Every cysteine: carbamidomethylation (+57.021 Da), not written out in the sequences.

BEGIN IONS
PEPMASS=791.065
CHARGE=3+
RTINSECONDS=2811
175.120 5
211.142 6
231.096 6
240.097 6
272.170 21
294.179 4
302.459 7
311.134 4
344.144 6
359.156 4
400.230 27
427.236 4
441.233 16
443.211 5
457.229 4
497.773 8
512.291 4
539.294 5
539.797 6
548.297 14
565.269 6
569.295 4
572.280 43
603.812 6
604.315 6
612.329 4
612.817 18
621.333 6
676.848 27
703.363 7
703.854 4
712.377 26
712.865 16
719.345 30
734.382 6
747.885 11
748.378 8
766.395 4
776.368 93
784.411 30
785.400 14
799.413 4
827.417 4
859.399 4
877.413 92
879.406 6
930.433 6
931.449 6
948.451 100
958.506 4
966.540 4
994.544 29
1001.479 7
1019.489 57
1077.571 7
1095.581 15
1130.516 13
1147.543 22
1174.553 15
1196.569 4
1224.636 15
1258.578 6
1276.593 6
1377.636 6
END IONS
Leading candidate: KVHFAGGSPLTEQAATGFGDQPR
P(correct): 99%
Elemental formula: C104H159N31O33
Cleavages seen: 15 of 22
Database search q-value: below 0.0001
Species: Nasonia vitripennis
Precursor neutral mass: 2370.173 Da
Peak annotations: 175.120 y1 +R | 272.170 y2 +P | 400.230 y3 +Q | 572.280 y5 +GD | 719.345 y6 +F | 776.368 y7 +G | 877.413 y8 +T | 948.451 y9 +A | 1019.489 y10 +A | 1147.543 y11 +Q | 1276.593 y12 +E | 1377.636 y13 +T | 930.433 y19²⁺ | 512.291 b4 | 784.411 b8 | 441.233 b9²⁺ +P | 994.544 b10 +L | 497.773 b10²⁺ | 1095.581 b11 +T | 548.297 b11²⁺ | 1224.636 b12 +E | 612.817 b12²⁺ | 676.848 b13²⁺ +Q | 712.377 b14²⁺ +A | 747.885 b15²⁺ +A | 859.399 y8-H2O | 1001.479 y10-H2O | 1130.516 y11-NH3 | 565.269 y11-H2O²⁺ | 1258.578 y12-H2O | 211.142 b2-NH3 | 766.395 b8-H2O | 1077.571 b11-H2O | 539.294 b11-H2O²⁺ | 603.812 b12-H2O²⁺ | 604.315 b12-NH3²⁺ | 703.363 b14-H2O²⁺ | 703.854 b14-NH3²⁺ | 785.400 prec-NH3³⁺ | 231.096 int TE | 359.156 int TEQ | 569.295 int PLTEQ | 539.797 b11-H2O²⁺ iso1

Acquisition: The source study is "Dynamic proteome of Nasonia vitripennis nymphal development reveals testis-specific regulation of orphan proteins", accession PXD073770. Species of origin: Nasonia vitripennis. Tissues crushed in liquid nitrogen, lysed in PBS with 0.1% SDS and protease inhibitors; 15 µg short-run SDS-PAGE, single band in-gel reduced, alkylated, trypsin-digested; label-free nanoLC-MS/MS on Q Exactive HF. The protein sample was treated with trypsin for digestion. The peptides were measured on Q Exactive HF.